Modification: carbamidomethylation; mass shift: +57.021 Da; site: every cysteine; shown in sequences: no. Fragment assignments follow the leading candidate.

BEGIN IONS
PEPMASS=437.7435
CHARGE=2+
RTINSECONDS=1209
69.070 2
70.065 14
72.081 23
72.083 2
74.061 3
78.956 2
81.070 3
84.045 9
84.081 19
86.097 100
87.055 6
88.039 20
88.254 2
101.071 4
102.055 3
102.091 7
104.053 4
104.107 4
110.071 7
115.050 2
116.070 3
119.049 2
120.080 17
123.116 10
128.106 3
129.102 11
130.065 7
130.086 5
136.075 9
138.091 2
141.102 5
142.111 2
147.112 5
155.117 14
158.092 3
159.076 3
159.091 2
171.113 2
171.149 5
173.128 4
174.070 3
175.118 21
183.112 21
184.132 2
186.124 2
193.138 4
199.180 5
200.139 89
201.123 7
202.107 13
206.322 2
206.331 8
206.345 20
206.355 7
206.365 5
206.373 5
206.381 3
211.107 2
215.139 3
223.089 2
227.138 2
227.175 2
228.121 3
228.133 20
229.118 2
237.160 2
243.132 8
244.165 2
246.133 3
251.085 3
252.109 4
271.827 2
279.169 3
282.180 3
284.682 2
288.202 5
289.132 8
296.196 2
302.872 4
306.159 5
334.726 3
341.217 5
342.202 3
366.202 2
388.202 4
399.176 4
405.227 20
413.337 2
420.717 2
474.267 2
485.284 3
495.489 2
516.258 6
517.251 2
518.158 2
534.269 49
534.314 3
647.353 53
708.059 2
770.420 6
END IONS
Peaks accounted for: y1 +R (175.118), y2 +M (306.159), y3 +V (405.227), y4 +E (534.269), y5 +I (647.353), b2 +NL (228.133), b3 +I (341.217), y1-17 (158.092), y2-17 (289.132), y3-17 (388.202), y4-18 (516.258), b2-17 (211.107), a1 (87.055), a2 (200.139), internal LI-28 (199.180), internal EV-28 (201.123), internal IE-28 (215.139), internal LI (227.175), internal EV (229.118), internal IE (243.132), internal IEV (342.202), imm(V) (72.081), imm(E-18) (84.045), imm(L/I) (86.097), imm(E) (102.055), imm(M) (104.053)
Proposed peptide: NLIEVMR, probability 99%
PTMs: none
Chemical formula: C37H67N11O11S
Precursor error: -2.0 ppm
Cleavages seen: 5 of 6
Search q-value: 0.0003
Observed mass: 873.472 Da
Stretches of unproven order: N1-L2

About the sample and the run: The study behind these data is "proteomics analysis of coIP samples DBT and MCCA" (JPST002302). The origin of the sample is Mus musculus. Experimental condition: genotype: wild type; treatment: IgG control pull-down. The peptides come from proteins digested with trypsin. Data were collected with HCD fragmentation on Q Exactive.